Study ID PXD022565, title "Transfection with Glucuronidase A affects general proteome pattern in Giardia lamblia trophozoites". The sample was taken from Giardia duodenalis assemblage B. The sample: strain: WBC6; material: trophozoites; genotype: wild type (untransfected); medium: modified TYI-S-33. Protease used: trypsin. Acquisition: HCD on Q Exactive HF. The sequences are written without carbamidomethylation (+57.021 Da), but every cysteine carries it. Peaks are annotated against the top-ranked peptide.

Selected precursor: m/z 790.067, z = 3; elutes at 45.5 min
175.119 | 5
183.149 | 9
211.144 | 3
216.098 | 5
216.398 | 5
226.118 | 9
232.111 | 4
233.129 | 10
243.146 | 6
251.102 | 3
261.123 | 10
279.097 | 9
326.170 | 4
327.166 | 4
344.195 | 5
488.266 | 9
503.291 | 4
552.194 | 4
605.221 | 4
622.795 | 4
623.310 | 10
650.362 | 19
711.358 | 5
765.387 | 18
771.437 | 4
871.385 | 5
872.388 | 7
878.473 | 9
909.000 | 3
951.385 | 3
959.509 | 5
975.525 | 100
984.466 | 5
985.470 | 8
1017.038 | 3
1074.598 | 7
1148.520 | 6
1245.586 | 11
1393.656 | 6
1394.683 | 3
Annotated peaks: 175.119 (y1 +R), 503.291 (y4 +TNL), 650.362 (y5 +F), 765.387 (y6 +D), 878.473 (y7 +L), 975.525 (y8 +P), 488.266 (y8^2), 1074.598 (y9 +V), 909.000 (y16^2), 1017.038 (y18^2 +DT), 552.194 (b5), 1393.656 (b13), 243.146 (y4-H2O^2), 605.221 (b6-H2O), 183.149 (internal-PL-CO), 211.144 (internal-PL), 216.098 (internal-SQ), 251.102 (internal-DY-CO), 279.097 (internal-DY), 326.170 (internal-PLD), 344.195 (internal-TNK)
Possible identities:
1) GDYDTASQLTNKVPLDFTNLR (99%)
Chemical formula: C103H162N28O36; Monoisotopic mass: 2367.1707 Da; Explained intensity: 67%; Observed mass: 2367.179 Da